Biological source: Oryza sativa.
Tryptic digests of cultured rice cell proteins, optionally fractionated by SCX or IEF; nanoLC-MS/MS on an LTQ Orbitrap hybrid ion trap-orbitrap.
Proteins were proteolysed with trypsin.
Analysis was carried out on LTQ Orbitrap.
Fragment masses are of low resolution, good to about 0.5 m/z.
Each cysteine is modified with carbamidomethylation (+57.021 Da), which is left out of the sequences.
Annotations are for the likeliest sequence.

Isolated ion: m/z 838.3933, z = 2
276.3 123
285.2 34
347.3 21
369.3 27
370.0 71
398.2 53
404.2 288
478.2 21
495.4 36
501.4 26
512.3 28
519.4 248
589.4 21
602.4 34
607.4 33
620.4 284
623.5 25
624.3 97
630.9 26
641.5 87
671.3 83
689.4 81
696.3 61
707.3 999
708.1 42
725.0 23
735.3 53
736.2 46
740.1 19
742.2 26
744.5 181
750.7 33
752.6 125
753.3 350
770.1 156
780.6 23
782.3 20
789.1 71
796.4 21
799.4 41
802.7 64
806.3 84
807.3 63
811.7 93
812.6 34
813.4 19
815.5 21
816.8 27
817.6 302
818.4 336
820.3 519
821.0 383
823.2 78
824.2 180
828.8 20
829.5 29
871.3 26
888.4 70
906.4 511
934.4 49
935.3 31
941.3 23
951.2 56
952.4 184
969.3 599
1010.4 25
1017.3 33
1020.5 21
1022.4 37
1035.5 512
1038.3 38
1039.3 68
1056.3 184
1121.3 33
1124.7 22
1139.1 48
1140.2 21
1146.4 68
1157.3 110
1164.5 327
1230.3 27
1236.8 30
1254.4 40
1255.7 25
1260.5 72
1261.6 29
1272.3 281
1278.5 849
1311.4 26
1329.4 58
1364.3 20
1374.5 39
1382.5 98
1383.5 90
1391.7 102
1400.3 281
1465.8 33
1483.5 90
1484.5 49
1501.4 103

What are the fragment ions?
276.3 -> y2+; 347.3 -> y3+; 404.2 -> y4+; 519.4 -> y5+; 620.4 -> y6+; 707.3 -> y7+; 906.4 -> y9+; 1035.5 -> y10+; 1164.5 -> y11+; 1278.5 -> y12+; 1391.7 -> y13+; 285.2 -> b3+; 398.2 -> b4+; 512.3 -> b5+; 641.5 -> b6+; 770.1 -> b7+; 969.3 -> b9+; 1056.3 -> b10+; 1157.3 -> b11+; 1272.3 -> b12+; 1501.4 -> b15+; 689.4 -> y7-H2O+; 888.4 -> y9-H2O+; 1017.3 -> y10-H2O+; 1146.4 -> y11-H2O+; 1260.5 -> y12-H2O+; 1374.5 -> y13-NH3+; 744.5 -> y14-H2O++; 624.3 -> b6-NH3+; 823.2 -> b8-H2O+; 824.2 -> b8-NH3+; 952.4 -> b9-NH3+; 1038.3 -> b10-H2O+; 1254.4 -> b12-H2O+; 1382.5 -> b14-H2O+; 1483.5 -> b15-H2O+; 742.2 -> a7+; 753.3 -> y14++ or b7-NH3+; 708.1 -> y7+ M+1; 1261.6 -> y12-H2O+ M+1; 1383.5 -> b14-H2O+ M+1

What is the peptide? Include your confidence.
#1 GININEEAQSTDGATR: 99%